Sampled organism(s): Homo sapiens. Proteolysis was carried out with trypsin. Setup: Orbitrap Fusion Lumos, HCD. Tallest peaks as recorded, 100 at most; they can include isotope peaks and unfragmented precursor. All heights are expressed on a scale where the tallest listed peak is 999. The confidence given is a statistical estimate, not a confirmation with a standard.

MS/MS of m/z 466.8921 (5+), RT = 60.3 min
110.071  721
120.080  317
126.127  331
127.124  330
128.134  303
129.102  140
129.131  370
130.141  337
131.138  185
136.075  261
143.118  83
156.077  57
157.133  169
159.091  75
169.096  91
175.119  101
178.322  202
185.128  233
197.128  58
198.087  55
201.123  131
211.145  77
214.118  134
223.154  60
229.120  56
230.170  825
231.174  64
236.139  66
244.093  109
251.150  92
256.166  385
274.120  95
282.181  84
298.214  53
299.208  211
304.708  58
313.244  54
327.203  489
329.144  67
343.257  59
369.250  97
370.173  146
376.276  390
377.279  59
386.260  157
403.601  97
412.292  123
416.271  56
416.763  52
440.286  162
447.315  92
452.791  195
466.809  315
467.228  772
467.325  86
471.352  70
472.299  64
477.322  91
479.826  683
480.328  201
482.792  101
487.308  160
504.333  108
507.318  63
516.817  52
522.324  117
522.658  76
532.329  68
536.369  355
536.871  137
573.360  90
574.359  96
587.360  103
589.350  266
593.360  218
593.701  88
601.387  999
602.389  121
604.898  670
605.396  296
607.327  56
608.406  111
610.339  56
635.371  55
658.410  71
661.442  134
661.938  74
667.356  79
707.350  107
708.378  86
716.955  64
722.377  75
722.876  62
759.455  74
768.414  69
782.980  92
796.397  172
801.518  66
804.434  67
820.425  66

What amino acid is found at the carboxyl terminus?
Lysine (K)

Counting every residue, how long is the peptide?
19 residues in total.

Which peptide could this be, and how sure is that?
LAAAILGGVDQIHIK(tmt)PGAK(tmt)
Reliability: high, 99%

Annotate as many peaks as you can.
110.07: imm. H, 126.13: tag reporter, 127.12: tag reporter, 128.13: tag reporter, 129.13: tag reporter, 130.14: tag reporter, 131.14: tag reporter, 157.13: a(2), 185.13: b(2), 214.12: int(AAA), 223.15: int(IH-CO), 230.17: cleaved tag, 231.17: cleaved tag isotope, 244.09: int(DQ), 251.15: int(IH), 256.17: b(3), 298.21: int(AIL), 299.21: a(4), 327.20: b(4), 329.14: int(GGVD), 369.25: int(AAIL), 376.28: y(1), 377.28: y(1) isotope, 403.60: y(7)^3, 412.29: a(5), 440.29: b(5), 447.32: y(2), 471.35: int(IK(tmt)), 479.83: y(5)^2, 480.33: y(5)^2 isotope, 487.31: y(3)-NH3, 504.33: y(3), 522.32: y(10)^3, 522.66: y(10)^3 isotope, 536.37: y(6)^2, 536.87: y(6)^2 isotope, 574.36: y(12)^3, 593.36: y(13)^3, 601.39: y(4), 602.39: y(4) isotope, 604.90: y(7)^2, 605.40: y(7)^2 isotope, 608.41: int(HIK(tmt)), 661.44: y(8)^2, 661.94: y(8)^2 isotope, 716.96: y(9)-NH3^2, 782.98: y(10)^2

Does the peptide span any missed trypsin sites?
No.